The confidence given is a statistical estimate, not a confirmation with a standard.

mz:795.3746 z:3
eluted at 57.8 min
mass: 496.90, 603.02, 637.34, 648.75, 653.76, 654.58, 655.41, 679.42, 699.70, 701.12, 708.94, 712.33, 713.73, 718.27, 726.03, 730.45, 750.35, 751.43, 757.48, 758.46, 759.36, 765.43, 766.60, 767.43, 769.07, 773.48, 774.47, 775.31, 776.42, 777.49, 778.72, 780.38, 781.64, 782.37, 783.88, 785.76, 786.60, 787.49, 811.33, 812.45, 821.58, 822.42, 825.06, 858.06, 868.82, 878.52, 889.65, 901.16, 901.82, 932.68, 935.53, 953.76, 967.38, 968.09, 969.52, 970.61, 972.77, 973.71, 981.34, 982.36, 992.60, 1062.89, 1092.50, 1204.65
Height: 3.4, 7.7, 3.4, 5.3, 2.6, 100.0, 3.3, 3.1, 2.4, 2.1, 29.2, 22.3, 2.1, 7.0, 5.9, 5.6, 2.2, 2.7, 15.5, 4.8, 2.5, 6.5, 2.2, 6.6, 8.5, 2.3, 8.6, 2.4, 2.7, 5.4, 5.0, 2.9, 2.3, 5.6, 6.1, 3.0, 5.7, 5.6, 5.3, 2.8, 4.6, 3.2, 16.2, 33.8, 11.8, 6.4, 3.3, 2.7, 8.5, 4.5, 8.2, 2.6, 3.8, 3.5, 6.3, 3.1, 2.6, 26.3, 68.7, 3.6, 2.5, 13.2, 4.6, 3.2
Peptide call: EMYPQDSVQSHLPDPGWLER, 0.99
Formula: C105H154N28O34S
Calculated mass: 2383.0903 Da
Cleavages seen: 6 of 19
Protein match: Ferritin (BAE27_00160, A0A1E7YYE3)
Position in protein: 207-226
Taxon: Acidithiobacillus caldus
Order not fixed by the main ion series: E1-M2, P4-Q5, D6-S7, V8-L12, P13-D14, P15-R20
Fragment annotation: y6 757.48, y6 M+1 758.46, y13^2 767.43, y15^2 868.82, y8 969.52, y8 M+1 970.61, y17^2 981.34, y18^2 1062.89

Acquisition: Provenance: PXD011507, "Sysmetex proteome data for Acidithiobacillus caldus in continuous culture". Taxon: Acidithiobacillus caldus. Conditions of this sample: strain: DSM 8584; genome: GCF_000175575.2; setting: axenic continuous culture, 38 °C; medium: Mackintosh basal salt medium with 5 mM potassium tetrathionate, pH 2.0. Proteins were proteolysed with trypsin. Spectra were recorded on LTQ Orbitrap Elite using CID fragmentation. Expect fragment mass errors of up to 0.5 m/z.